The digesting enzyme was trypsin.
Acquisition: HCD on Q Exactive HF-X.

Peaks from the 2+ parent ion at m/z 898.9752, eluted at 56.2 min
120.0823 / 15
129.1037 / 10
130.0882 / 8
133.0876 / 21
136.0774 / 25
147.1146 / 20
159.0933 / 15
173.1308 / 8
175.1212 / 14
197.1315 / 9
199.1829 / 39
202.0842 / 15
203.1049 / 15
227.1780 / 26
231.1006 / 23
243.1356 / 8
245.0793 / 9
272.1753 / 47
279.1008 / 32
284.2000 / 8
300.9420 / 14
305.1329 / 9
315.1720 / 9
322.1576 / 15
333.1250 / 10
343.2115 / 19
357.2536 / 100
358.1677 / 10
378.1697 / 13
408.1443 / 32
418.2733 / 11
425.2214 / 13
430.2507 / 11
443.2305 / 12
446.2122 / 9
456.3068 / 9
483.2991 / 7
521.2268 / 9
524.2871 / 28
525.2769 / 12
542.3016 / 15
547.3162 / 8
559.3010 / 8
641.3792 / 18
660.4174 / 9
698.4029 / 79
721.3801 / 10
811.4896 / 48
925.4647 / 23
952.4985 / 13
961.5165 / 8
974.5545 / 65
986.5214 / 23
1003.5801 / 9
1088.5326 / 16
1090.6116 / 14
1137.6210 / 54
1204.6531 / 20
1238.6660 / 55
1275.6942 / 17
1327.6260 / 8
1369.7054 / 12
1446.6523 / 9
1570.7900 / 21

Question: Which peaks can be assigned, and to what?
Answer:
136.0774: Y immonium
175.1212: y1
199.1829: a2
202.0842: internal SN
227.1780: b2
272.1753: y2
315.1720: internal LSN
333.1250: internal SNM
343.2115: y3
446.2122: internal LSNM
559.3010: b5
641.3792: y6
698.4029: y7
811.4896: y8
974.5545: y9
1137.6210: y10
1238.6660: y11
1369.7054: y12
1570.7900: y14

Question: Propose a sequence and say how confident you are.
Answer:
1. ILSNMTYYLGGQLAPR	highly likely, 90%

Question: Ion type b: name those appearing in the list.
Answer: b2 and b5.